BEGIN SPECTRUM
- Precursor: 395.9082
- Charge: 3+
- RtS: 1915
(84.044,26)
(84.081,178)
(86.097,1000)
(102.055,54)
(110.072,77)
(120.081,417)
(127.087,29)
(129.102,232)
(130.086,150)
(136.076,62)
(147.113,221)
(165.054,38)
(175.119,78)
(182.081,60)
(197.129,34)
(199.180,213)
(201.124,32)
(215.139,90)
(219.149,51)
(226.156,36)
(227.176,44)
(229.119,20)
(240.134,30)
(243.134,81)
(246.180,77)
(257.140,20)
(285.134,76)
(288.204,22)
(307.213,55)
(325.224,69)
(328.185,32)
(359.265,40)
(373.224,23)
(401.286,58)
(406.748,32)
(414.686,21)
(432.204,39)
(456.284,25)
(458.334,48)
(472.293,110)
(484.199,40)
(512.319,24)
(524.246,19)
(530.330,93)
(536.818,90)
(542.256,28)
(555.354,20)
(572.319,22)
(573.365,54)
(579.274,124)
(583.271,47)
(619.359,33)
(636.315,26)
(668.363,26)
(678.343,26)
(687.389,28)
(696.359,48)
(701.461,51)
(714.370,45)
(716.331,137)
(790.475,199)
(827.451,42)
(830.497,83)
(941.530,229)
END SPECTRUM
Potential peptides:
  LLEEKDVLVK, 99%
Mods: none; Calculated monoisotopic mass: 1184.7016 Da; Matched intensity: 56%; Backbone bonds with an ion: 9 of 9; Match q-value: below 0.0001; Source protein: Monothiol glutaredoxin-5, mitochondrial (SMACR_04488, A0A8S9A1R8); Protein positions: 139-148
Identified fragments: immonium E-18 = 84.04; immonium K-17 = 84.08; immonium L/I = 86.10; immonium E = 102.06; y1-18 = 129.10; y1-17 = 130.09; y1 = 147.11; a2 = 199.18; int LE-28 = 215.14; b2 = 227.18; int LE = 243.13; y2 = 246.18; int DVL = 328.19; y3 = 359.27; y7-18^2 = 406.75; int KDVL = 456.28; y4 = 458.33; y9^2 = 536.82; y5-18 = 555.35; y5 = 573.37; y6 = 701.46; b7 = 827.45; y7 = 830.50; y8-18 = 941.53

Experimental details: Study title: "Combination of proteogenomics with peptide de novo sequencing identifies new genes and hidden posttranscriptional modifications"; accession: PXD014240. Sample source (organism): Sordaria macrospora. Sample conditions: strain: R19027 (wild type); genotype: wild type; genome: PRJNA391581; material: mycelium; time: 7 days; medium: BMM liquid medium; method: trypsin digestion, pH 8. Peptides were produced with trypsin as the protease.